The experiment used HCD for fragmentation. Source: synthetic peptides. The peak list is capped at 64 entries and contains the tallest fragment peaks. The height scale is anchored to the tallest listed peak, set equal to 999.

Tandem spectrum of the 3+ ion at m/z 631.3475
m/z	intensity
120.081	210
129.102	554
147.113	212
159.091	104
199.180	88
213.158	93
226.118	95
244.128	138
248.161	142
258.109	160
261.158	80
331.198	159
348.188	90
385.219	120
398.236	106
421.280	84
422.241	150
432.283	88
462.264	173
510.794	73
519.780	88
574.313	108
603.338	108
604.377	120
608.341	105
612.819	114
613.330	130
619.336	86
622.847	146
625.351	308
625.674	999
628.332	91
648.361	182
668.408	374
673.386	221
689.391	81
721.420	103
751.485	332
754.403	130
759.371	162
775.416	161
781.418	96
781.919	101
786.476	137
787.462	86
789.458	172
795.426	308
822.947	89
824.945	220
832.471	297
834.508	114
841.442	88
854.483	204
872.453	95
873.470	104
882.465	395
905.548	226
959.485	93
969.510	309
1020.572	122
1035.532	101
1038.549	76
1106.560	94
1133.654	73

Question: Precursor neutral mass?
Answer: Multiplying (m/z − 1.00728) by 3 gives a neutral mass of 1891.021 Da.

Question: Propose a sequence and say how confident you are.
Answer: KDVGDLMLSFIVKDSPK
Confidence in the match: confident
Not ruled out: none

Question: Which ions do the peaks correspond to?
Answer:
120.081	Imm-F
129.102	y1-H2O
147.113	y1
213.158	int. IV
226.118	b2-H2O
244.128	b2
261.158	int. FI
331.198	y3
348.188	int. LSF
385.219	y7-NH3^2+
510.794	y9^2+
574.313	y5
625.351	prec-H2O^3+
625.674	prec-NH3^3+
628.332	b6
673.386	y6
689.391	y12^2+
759.371	b7
775.416	y14^2+
781.418	b14^2+
781.919	b14^2+ M+1
786.476	y7
824.945	b15^2+
872.453	b8
873.470	b16^2+
882.465	y16^2+
959.485	b9
1020.572	y9
1106.560	b10
1133.654	y10

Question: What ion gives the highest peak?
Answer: m/z: 625.674 | Ion: prec-NH3^3+ | Description: the whole peptide after loss of ammonia

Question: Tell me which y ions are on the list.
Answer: y1, y3, y5, y6, y7, y9, y10, y12, y14 and y16.